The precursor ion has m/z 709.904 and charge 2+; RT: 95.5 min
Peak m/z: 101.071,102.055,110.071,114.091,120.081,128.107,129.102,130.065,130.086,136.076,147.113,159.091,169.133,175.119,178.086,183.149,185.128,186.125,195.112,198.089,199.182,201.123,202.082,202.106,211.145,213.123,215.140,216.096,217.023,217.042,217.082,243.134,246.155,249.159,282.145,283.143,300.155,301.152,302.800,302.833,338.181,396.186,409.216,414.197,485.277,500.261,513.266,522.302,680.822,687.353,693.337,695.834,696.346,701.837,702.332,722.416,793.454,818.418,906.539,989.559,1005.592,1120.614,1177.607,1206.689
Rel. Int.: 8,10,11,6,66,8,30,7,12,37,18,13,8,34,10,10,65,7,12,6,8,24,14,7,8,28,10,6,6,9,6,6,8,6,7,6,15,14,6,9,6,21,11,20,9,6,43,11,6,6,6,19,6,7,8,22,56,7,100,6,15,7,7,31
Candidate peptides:
1. [+42.0106]-AVSNVIASLIYAR 90%
Calculated monoisotopic mass: 1417.7929 Da; Intensity explained: 56%; Bond coverage: 10 of 12; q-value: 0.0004; Order not shown by the fragments: A1-V2, S8-L9
Peak assignments: immonium Y = 136.08, y1 = 175.12, a2 = 185.13, b2-H2O = 195.11, internal SL = 201.12, internal SN = 202.08, b2 = 213.12, y2 = 246.16, b3-H2O = 282.15, b3 = 300.16, internal VSN = 301.15, b4-H2O = 396.19, y3 = 409.22, b4 = 414.20, b5 = 513.27, y4 = 522.30, y6 = 722.42, y7 = 793.45, y8 = 906.54, y11 = 1206.69

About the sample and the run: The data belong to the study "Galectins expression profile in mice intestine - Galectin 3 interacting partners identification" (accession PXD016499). Source species: Mus musculus. Sample conditions: strain: C57BL/6; material: jejunum enterocytes. Digested with trypsin. MS2 fragmentation method: HCD.